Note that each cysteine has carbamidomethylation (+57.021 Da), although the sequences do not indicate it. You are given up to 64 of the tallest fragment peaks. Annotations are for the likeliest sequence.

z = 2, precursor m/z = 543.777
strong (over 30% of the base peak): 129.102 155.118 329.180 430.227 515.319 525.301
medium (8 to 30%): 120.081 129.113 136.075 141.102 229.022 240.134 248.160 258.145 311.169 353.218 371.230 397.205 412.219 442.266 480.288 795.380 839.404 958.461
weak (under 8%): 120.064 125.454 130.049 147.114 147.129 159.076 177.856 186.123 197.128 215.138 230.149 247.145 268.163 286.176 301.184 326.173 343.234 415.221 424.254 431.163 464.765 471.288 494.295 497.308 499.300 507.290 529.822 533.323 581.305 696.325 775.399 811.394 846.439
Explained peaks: 120.064 y1 +T, 248.160 y2 +K, 581.305 y5 +M[+15.9949]SV, 696.325 y6 +D, 795.380 y7 +V, 958.461 y8 +Y, 839.404 b7, 230.149 y2-18, 775.399 b7-64, 136.075 Imm-Y
Proposed sequence: KYVDM[+15.9949]SVKT 90%
Share of listed intensity explained: 11%; Protein match: ATP synthase peripheral stalk subunit OSCP, mitochondrial (ATP5PO, P48047); Position in protein: 192-200; Species: Homo sapiens; Order not shown by the fragments: M5-V7

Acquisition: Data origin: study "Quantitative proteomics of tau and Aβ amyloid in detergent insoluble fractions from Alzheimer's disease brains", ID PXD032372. The material is from Homo sapiens. Recorded for this sample: material: frontal cortex; clinical group: Alzheimer's disease. Digestion of the proteins employed Lys-N. Data were collected with HCD fragmentation on Orbitrap Eclipse.